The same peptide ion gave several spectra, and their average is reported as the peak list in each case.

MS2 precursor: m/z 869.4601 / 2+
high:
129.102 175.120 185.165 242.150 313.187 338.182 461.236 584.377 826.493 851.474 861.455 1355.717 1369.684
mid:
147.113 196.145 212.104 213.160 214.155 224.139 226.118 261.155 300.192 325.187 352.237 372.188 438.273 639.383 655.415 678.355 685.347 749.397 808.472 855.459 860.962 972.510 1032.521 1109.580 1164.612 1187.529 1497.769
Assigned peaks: y_1-18 at 129.102 | y_1 at 147.113 | a_2 at 185.165 | b_2 at 213.160 | y_2 at 261.155 | b_3 at 300.192 | y_3-18 at 372.188 | y_4 at 461.236 | y_9 at 972.510 | y_10 at 1109.580 | b_11 at 1164.612
Ranked matches: {"IVSIDTHGNNLIAENK": "99%"}
Explained intensity: 23% | Bond coverage: 8 of 15 | Protein match: L(+)-tartrate dehydratase subunit beta (ttdB, P0AC35) | Organism: Escherichia coli

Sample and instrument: Taxon: Escherichia coli. Dissociation method: HCD.